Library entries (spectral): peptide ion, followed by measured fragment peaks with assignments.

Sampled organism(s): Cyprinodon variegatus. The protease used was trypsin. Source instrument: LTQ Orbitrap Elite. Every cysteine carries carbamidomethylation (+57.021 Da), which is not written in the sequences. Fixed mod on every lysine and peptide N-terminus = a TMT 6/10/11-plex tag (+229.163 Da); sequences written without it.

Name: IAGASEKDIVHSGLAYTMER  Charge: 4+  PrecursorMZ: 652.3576
110.071	27	imm(H)
136.076	5	imm(Y)
175.119	8	y1
225.098	3	internal HS
230.170	35	intact tag
233.094	2	internal TM
248.180	4	?
253.242	39	?
255.248	29	?
255.261	16	?
257.255	13	?
257.268	8	?
258.145	3	internal SGL
261.269	6	?
287.136	3	y2-NH3
315.259	4	a1
358.265	2	?
376.276	6	?
412.274	2	?
414.292	3	b2
435.202	2	y3
471.313	4	b3
473.292	3	internal KD
476.272	3	?
483.349	2	?
536.249	4	y4
542.350	5	b4
546.571	2	?
556.657	3	?
558.343	5	b7++
559.994	3	?
579.867	2	?
615.357	5	?
620.417	5	?
624.370	2	?
658.402	3	?
698.916	2	?
699.311	5	y5
728.488	9	?
770.351	11	y6
773.450	2	?
836.501	2	?
885.597	2	?
888.460	4	?
940.451	8	y8
956.901	2	?
991.937	2	?
1014.086	2	?
1023.677	4	?
1027.488	18	y9
1075.584	4	?
1109.091	2	?
1148.703	3	?
1164.538	4	y10
1228.678	3	?
1230.708	100	b8
1238.822	48	?
1304.988	2	?
1343.794	25	b9
1414.862	7	a10
1442.859	23	b10
1515.556	2	?
1549.802	2	?
1974.743	4	?
Confidence: near certain, 99%

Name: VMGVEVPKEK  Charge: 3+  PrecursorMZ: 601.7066
110.071	9	?
136.076	3	?
143.118	3	?
173.149	4	?
186.153	5	?
188.160	3	?
193.634	3	?
229.167	2	?
230.170	71	intact tag
248.181	7	?
251.248	74	?
253.242	100	?
255.249	98	?
255.261	69	?
257.255	30	?
257.268	34	?
259.262	19	?
259.274	21	?
288.138	3	internal MGV
291.248	2	?
301.244	12	a1
317.202	4	?
329.238	18	b1
347.238	3	?
349.231	3	?
376.275	21	y1
386.260	3	?
417.181	4	internal MGVE
418.250	2	?
429.088	4	?
432.284	3	a2
445.798	20	?
459.278	5	?
460.279	8	b2
505.319	6	y2
517.300	10	b3
558.343	2	?
588.373	6	a4
616.369	13	b4
645.371	2	?
672.416	6	y8++
717.416	3	a5
745.411	26	b5
801.500	4	?
802.499	9	?
804.513	20	?
816.484	2	a6
823.990	3	?
844.478	12	b6
903.574	2	?
959.628	37	y4
1058.684	11	?
1072.673	7	?
1187.725	4	?
1319.749	2	?
1320.737	3	?
1445.838	4	?
1474.868	15	y9
1492.852	6	?
1494.852	3	?
1645.969	13	?
1647.980	43	?
1719.099	5	?
1803.097	34	prec
Confidence: near certain, 99%

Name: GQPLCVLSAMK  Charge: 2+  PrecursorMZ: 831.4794
107.074	4	?
108.662	4	?
108.985	6	?
109.227	4	?
113.682	4	?
121.329	4	?
123.014	4	?
131.242	4	?
139.894	5	?
149.927	4	?
154.665	5	?
160.862	5	?
162.519	5	?
175.120	4	?
177.741	5	?
179.007	5	?
182.154	5	?
184.923	4	?
186.154	8	?
187.775	4	?
199.399	4	?
200.312	4	?
202.969	6	?
213.160	5	?
230.170	44	intact tag
247.962	4	?
248.181	10	?
249.705	4	?
250.099	4	?
251.248	100	?
253.242	42	?
255.261	19	?
255.378	5	?
257.268	10	?
261.269	17	?
282.573	5	?
287.192	20	b1
343.048	7	?
349.614	5	?
371.176	11	?
376.277	8	y1
387.256	26	a2
415.251	35	b2
416.757	5	?
445.805	48	?
507.316	8	y2
512.302	10	b3
538.053	6	?
592.992	7	?
642.802	8	?
665.386	17	y4
756.467	7	?
785.421	15	b5
974.185	8	?
1045.021	8	?
1165.283	12	?
1227.264	10	?
1422.881	9	?
1434.680	11	?
1435.046	8	?
1491.718	9	?
1531.080	9	?
1618.483	9	?
Confidence: near certain, 99%

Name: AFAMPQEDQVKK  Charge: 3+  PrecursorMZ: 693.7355
104.053	3	imm(M)
110.071	3	?
120.081	4	imm(F)
136.076	3	?
173.150	5	?
175.157	2	?
186.153	4	?
188.160	2	?
219.113	3	?
226.119	3	?
230.170	51	intact tag
248.181	5	?
251.248	58	?
255.249	100	?
255.261	61	?
257.255	31	?
257.268	30	?
261.269	18	?
273.212	9	a1
290.150	3	?
301.207	11	b1
311.238	2	?
313.259	2	?
330.271	2	?
349.244	3	?
355.161	2	internal PQE
376.276	10	y1
377.238	2	?
420.281	4	a2
429.088	5	?
445.752	2	?
448.276	13	b2
470.188	3	internal PQED
491.318	5	a3
519.313	27	b3
524.305	2	?
578.417	5	?
622.359	3	a4
639.335	3	?
650.354	21	b4
733.534	5	y2
748.411	2	?
789.515	2	?
803.530	2	?
805.542	3	?
863.437	2	?
954.020	3	?
960.660	9	y4
962.530	2	?
1010.510	3	?
1054.560	2	?
1119.525	2	b8
1230.618	3	?
1231.621	5	?
1232.641	7	?
1273.707	2	?
1274.713	8	?
1386.753	10	?
1429.845	15	y8
1430.826	2	?
1739.805	2	?
1770.934	4	?
1924.069	13	?
2079.184	8	prec
Confidence: near certain, 99%